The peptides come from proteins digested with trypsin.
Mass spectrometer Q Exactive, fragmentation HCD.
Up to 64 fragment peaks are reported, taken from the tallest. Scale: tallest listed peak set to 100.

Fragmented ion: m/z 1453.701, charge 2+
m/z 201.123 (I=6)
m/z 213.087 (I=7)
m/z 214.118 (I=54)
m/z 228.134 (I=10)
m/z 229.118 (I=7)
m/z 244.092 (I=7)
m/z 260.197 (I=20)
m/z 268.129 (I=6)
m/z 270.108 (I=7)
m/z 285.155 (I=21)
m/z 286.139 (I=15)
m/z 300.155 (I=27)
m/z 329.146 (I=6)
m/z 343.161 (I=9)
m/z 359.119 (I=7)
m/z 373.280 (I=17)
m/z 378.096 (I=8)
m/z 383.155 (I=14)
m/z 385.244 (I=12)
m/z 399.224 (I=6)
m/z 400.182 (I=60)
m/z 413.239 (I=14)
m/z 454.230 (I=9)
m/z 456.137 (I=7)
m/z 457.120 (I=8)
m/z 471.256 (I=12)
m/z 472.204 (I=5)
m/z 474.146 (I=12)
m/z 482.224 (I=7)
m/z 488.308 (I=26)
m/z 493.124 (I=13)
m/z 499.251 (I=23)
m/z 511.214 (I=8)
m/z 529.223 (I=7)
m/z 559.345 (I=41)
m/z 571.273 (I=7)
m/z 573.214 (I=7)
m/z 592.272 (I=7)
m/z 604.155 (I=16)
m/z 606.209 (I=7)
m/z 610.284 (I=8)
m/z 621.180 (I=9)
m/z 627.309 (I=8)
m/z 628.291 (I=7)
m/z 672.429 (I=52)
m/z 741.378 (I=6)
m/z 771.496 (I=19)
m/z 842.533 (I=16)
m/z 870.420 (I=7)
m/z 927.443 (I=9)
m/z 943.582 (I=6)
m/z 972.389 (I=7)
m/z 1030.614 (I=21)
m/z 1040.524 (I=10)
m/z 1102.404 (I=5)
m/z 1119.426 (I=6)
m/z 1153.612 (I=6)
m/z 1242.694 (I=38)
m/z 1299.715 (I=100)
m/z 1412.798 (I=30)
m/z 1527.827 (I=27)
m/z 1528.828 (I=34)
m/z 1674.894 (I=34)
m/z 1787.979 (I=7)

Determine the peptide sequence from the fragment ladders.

The precursor's neutral mass is 2905.387 Da, given m/z 1453.701 and charge 2+.

y series read C-terminus first; origin at water plus a proton (19.018):
y2 260.197: +241.179 = possibly K + L/I (order not shown)
y3 373.280: +113.083 = L/I
y4 488.308: +115.028 = D
y5 559.345: +71.037 = A
y6 672.429: +113.084 = L/I
y7 771.496: +99.067 = V
y8 842.533: +71.037 = A
y9 943.582: +101.049 = T
y10 1030.614: +87.032 = S
y12 1242.694: +212.080 = possibly D + P (order not shown)
y13 1299.715: +57.021 = G
y14 1412.798: +113.083 = L/I
y15 1527.827: +115.029 = D
y16 1674.894: +147.067 = F
y17 1787.979: +113.085 = L/I
Difference between MH+ and the last y ion: 1118.42 = an unread stretch

The b ions, taken from the N-terminus, build up from a proton (1.007):
b2 214.118: +213.111 = possibly G + R, or N + V (order not shown)
b3 285.155: +71.037 = A
b4 400.182: +115.027 = D
b5 499.251: +99.069 = V
b6 627.309: +128.058 = Q
b? 972.389: +345.080 = an unread stretch
b? 1119.426: +147.037 = M(+15.99)

Result: (213.111 Da)ADVQ(345.080 Da)M(ox)LFDLG(212.080 Da)STAVLADL(241.179 Da), incomplete where a mass is shown. L = Leu or Ile.

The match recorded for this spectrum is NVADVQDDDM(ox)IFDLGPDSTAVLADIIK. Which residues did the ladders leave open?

The gap of 213.111 is NV, calculated 213.111.
The gap of 345.080 is DDD, calculated 345.081.
The gap of 212.080 is PD, calculated 212.080.
The gap of 241.179 is IK, calculated 241.179.
Calculated mass 2905.390 Da; observed 2905.387 Da.

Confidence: 99%
Peaks accounted for: y(13) (1299.715); b(4) (400.182); b(2) (214.118); y(6) (672.429); y(5) (559.345); y(12) (1242.694); y(16) (1674.894); y(15) isotope (1528.828); y(14) (1412.798); int LAD (300.155); y(15) (1527.827); y(4) (488.308); b(5) (499.251); y(10) (1030.614); b(3) (285.155); y(2) (260.197); y(7) (771.496); y(3) (373.280); y(8) (842.533); int VAD (286.139); int LADI (413.239); b(4)-NH3 (383.155); int DDDM(ox) (493.124); a(5) (471.256); int QDDD (474.146); int TAVL (385.244); int VQ (228.134); int DVQ (343.161); b(6)-NH3 (610.284); b(6) (627.309); int DDM(ox) (378.096); int PD (213.087); y(17) (1787.979); int QDD (359.119); int PDSTAV (571.273); b(5)-NH3 (482.224); b(9) (972.389); int GPD (270.108); int QD (244.092); int DL (229.118); b(10) (1119.426); y(9) (943.582); int DL-CO (201.123); b(3)-NH3 (268.129); int VLAD (399.224); int PDSTA (472.204); b(10)-NH3 (1102.404)